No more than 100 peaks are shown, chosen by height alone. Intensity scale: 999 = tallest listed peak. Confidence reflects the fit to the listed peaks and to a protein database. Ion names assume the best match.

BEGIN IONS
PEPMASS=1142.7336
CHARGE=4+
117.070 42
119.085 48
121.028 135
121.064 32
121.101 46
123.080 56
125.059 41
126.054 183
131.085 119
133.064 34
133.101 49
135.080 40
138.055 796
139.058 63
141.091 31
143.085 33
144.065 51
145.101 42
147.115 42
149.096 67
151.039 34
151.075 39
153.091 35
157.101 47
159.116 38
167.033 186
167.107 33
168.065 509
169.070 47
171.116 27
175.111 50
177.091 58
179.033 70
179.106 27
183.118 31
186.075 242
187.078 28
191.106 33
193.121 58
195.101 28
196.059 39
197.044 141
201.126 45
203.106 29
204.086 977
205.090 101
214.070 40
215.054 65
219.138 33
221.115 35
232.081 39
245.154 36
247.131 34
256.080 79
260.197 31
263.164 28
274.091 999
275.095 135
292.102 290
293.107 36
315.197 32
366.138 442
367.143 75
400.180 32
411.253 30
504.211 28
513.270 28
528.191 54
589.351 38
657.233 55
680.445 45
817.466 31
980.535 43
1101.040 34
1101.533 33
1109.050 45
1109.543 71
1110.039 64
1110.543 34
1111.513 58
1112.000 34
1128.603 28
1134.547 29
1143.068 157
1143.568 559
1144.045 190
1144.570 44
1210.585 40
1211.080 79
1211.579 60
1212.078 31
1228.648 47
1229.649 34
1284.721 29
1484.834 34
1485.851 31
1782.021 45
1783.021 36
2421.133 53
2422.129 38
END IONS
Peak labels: 147.115: y1 +K; 260.197: y2 +L; 589.351: y5 +ESI; 817.466: y7 +EV; 980.535: y8 +Y; 1228.648: y10 +TF; 400.180: b4; 513.270: b5 +L; 138.055: HexNAc fragment oxonium; 144.065: HexNAc fragment oxonium; 168.065: HexNAc-2H2O oxonium; 186.075: HexNAc-H2O oxonium; 204.086: HexNAc oxonium; 366.138: HexHexNAc oxonium; 528.191: Hex2HexNAc oxonium; 1109.050: Y0++; 1210.585: Y1++; 139.058: HexNAc fragment oxonium isotope; 169.070: HexNAc-2H2O oxonium isotope; 187.078: HexNAc-H2O oxonium isotope; 205.090: HexNAc oxonium isotope; 367.143: HexHexNAc oxonium isotope; 1109.543: Y0++ isotope; 1110.039: Y0++ 2nd isotope; 1110.543: Y0++ 3rd isotope; 1211.080: Y1++ isotope; 1211.579: Y1++ 2nd isotope; 1212.078: Y1++ 3rd isotope; 1229.649: y10 isotope
Peptide: AQEALSM(+15.99)GNATFYEVESILK, glycosylated (about 2351 Da of glycan, composition uncertain)
Est. probability: 90%
Precursor neutral mass: 4566.905 Da

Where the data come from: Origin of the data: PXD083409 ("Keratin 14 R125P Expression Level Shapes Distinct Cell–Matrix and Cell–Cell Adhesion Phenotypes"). The biological source of the sample is Homo sapiens. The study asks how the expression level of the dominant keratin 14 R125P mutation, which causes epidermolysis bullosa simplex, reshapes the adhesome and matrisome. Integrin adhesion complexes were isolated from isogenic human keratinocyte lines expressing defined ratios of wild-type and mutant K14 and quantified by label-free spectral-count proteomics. Recorded for this sample: material: integrin adhesion complexes from keratinocytes; time: 72 h culture; extract: DTBP-crosslinked integrin adhesion complex isolation, in-gel trypsin digestion. The digestion used trypsin. Analysis was carried out on Q Exactive HF.